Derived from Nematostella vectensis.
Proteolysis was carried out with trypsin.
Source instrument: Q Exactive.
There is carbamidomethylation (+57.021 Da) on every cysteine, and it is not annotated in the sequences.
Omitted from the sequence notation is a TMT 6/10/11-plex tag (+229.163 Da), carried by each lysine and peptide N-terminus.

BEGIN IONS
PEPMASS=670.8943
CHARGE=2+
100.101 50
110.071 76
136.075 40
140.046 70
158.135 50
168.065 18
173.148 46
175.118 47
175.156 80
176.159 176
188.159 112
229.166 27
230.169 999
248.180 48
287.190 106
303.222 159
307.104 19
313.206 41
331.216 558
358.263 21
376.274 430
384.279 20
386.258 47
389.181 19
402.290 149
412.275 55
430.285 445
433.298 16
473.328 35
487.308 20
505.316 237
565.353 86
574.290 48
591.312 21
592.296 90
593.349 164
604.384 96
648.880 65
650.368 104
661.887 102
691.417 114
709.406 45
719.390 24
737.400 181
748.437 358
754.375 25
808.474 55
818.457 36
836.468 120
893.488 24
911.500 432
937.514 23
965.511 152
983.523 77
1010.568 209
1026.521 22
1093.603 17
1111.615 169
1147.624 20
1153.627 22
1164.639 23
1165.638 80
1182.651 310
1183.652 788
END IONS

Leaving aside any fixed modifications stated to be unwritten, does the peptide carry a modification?
Nope.

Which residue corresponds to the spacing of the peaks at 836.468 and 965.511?
Spacing 129.043 -> glutamate (E), residue mass 129.043.

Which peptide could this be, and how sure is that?
TVYGSVEK - almost certain

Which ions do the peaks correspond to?
376.274 (y1 +K), 505.316 (y2 +E), 604.384 (y3 +V), 691.417 (y4 +S), 748.437 (y5 +G), 911.500 (y6 +Y), 1010.568 (y7 +V), 331.216 (b1 +T), 430.285 (b2 +V), 593.349 (b3 +Y), 650.368 (b4 +G), 737.400 (b5 +S), 836.468 (b6 +V), 965.511 (b7 +E), 358.263 (y1-H2O), 487.308 (y2-H2O), 893.488 (y6-H2O), 412.275 (b2-H2O), 719.390 (b5-H2O), 818.457 (b6-H2O), 303.222 (a1), 402.290 (a2), 565.353 (a3), 709.406 (a5), 808.474 (a6), 937.514 (a7), 661.887 (p-H2O++), 136.075 (Y immonium), 230.169 (tag ion)

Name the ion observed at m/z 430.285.
The signal at m/z 430.285 is annotated b2: the first 2 residues (TV), charge 1+.

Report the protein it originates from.
carbonic anhydrase (NEMVEDRAFT_v1g170763, A7SHS9), residues 6 to 13.